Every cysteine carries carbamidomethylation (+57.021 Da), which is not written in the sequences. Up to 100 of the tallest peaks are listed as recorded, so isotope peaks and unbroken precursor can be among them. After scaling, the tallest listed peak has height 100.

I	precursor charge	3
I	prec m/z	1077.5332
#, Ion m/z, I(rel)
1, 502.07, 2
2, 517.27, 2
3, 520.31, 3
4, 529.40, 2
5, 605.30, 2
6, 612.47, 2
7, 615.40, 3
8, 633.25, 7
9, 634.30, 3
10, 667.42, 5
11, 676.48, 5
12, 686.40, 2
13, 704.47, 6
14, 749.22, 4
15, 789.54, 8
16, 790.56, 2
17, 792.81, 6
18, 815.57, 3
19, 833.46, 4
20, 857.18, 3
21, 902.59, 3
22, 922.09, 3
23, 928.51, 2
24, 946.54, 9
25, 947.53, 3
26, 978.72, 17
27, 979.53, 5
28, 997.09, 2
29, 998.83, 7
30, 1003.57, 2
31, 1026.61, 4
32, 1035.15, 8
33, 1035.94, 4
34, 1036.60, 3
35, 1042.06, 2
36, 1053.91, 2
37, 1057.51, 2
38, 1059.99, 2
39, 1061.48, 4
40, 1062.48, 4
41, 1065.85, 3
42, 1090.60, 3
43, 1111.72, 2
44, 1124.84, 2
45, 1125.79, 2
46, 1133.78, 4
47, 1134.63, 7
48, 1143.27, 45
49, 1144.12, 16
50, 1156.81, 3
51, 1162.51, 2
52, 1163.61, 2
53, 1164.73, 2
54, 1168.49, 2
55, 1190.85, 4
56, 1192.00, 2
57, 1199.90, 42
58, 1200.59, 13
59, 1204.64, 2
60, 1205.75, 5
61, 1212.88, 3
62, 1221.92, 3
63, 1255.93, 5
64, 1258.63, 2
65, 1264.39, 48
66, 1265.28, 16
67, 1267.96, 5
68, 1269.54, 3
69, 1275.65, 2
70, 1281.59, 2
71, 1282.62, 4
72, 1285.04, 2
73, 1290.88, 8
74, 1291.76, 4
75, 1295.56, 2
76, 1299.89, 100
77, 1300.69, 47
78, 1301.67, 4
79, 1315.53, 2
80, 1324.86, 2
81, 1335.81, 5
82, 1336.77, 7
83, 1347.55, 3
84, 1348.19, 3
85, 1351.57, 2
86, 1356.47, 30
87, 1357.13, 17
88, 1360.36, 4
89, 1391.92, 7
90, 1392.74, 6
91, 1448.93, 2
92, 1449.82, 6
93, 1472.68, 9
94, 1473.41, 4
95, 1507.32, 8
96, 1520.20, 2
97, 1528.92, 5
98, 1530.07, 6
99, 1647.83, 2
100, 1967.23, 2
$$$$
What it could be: {"AFDDAIAELDTLNEESYKDSTLIM[Oxidation]QLLR": "secure"}
Mods: oxidation on M24; Chemical formula: C140H224N34O51S; Calculated monoisotopic mass: 3229.5700 Da; Intensity explained: 56%; Cleavages seen: 19 of 27; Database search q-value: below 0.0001; Precursor neutral mass: 3229.578 Da; Stretches of unproven order: A1-D4, N13-E14, S16-K18, S20-T21, Q25-L26
Identified fragments: 529.40: y4+, 676.48: y5+, 789.54: y6+, 902.59: y7+, 1090.60: y9+, 1205.75: y10+, 857.18: y14++, 978.72: y16++, 1035.15: y17++, 1143.27: y19++, 1199.90: y20++, 1264.39: y21++, 1299.89: y22++, 1356.47: y23++, 1391.92: y24++, 520.31: b5+, 633.25: b6+, 704.47: b7+, 833.46: b8+, 946.54: b9+, 1061.48: b10+, 1162.51: b11+, 1275.65: b12+, 1647.83: b15+, 1472.68: b26++, 1528.92: b27++, 1290.88: y22-H2O++, 615.40: b6-H2O+, 634.30: b6+ isotope, 790.56: y6+ isotope, 947.53: b9+ isotope, 1163.61: b11+ isotope

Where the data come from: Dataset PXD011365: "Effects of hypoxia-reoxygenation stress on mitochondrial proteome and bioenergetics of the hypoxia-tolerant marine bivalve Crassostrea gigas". Species of origin: Magallana gigas. Experimental condition: material: gill mitochondria; extract: phosphoprotein-enriched mitochondrial proteins. Digestion protease: trypsin. Fragment masses are of low resolution, good to about 0.5 m/z.